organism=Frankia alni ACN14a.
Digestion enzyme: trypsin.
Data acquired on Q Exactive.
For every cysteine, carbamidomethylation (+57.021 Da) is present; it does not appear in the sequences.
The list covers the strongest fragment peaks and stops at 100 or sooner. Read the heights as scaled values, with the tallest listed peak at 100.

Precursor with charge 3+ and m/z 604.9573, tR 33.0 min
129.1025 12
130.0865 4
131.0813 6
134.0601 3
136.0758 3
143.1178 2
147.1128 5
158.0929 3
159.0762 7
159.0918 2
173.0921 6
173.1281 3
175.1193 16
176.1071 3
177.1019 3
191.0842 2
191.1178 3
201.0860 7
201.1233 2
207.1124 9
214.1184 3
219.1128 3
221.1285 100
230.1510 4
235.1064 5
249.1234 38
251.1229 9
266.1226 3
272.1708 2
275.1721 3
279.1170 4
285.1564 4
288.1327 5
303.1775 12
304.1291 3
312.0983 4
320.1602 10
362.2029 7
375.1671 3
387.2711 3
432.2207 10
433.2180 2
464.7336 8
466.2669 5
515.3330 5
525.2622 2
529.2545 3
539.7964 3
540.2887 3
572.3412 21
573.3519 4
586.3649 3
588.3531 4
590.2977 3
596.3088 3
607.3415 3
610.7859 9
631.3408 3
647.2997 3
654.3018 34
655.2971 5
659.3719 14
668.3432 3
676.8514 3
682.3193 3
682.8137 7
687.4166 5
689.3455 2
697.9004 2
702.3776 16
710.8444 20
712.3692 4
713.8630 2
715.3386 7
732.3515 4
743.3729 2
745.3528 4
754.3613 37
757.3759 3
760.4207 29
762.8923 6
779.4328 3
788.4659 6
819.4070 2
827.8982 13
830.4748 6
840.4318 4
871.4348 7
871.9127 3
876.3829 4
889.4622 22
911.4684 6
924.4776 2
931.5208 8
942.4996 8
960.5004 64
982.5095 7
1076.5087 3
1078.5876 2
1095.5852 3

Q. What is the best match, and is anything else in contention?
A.
- ASFSLSYEGRPADEQR (99%)

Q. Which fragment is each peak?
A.
175.1193 y(1) +R
303.1775 y(2) +Q
432.2207 y(3) +E
715.3386 y(6) +PAD
871.4348 y(7) +R
464.7336 y(8)^2+ +G
529.2545 y(9)^2+ +E
610.7859 y(10)^2+ +Y
654.3018 y(11)^2+ +S
710.8444 y(12)^2+ +L
754.3613 y(13)^2+ +S
827.8982 y(14)^2+ +F
159.0762 b(2) +AS
158.0929 y(1)-NH3
745.3528 y(13)-H2O^2+
288.1327 b(3)-H2O
375.1671 b(4)-H2O
682.3193 b(13)-H2O^2+
682.8137 b(13)-NH3^2+
131.0813 a(2)
136.0758 imm Y
Another precursor seems to contribute: TFAETSPLSGAK, charge 2, m/z 604.81; its peaks: y(1) 147.1128, b(2) 249.1234, y(3) 275.1721, b(3) 320.1602, y(4) 362.2029, y(6) 572.3412, y(7) 659.3719, y(8) 760.4207, y(9) 889.4622, y(10) 960.5004